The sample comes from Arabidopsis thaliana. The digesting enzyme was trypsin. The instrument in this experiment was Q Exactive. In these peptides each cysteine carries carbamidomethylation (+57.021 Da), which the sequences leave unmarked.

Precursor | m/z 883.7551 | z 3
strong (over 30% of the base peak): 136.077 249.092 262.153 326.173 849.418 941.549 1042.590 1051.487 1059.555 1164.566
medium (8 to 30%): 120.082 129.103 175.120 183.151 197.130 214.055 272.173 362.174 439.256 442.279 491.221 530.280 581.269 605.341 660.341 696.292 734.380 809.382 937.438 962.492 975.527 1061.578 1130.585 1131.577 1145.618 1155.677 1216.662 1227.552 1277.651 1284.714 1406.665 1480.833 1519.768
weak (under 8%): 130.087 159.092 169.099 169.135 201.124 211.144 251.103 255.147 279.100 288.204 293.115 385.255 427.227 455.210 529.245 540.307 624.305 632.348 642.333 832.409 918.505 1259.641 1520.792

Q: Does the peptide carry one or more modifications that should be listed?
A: Negative.

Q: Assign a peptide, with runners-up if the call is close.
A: TSGGPFITTSYDYEAPIDEYGLPR
Confidence in the match: confident, 99%

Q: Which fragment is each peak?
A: 120.082 [imm F] | 136.077 [imm Y] | 175.120 [y1] | 255.147 [y2-NH3] | 272.173 [y2] | 326.173 [internal PID] | 385.255 [y3] | 442.279 [y4] | 529.245 [b6-H2O] | 530.280 [y9^2+] | 605.341 [y5] | 642.333 [b7-H2O] | 660.341 [b7] | 734.380 [y6] | 849.418 [y7] | 962.492 [y8] | 1059.555 [y9] | 1130.585 [y10] | 1227.552 [b12] | 1259.641 [y11]

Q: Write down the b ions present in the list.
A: b7 and b12.

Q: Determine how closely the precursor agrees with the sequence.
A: The error is +5.7 ppm, given a calculated m/z of 883.7500.

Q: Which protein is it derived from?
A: Beta-galactosidase 10 (BGAL10, Q9FN08), residues 307 to 330; number of other genes with the same peptide: 3.

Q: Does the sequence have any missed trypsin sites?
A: The peptide contains none.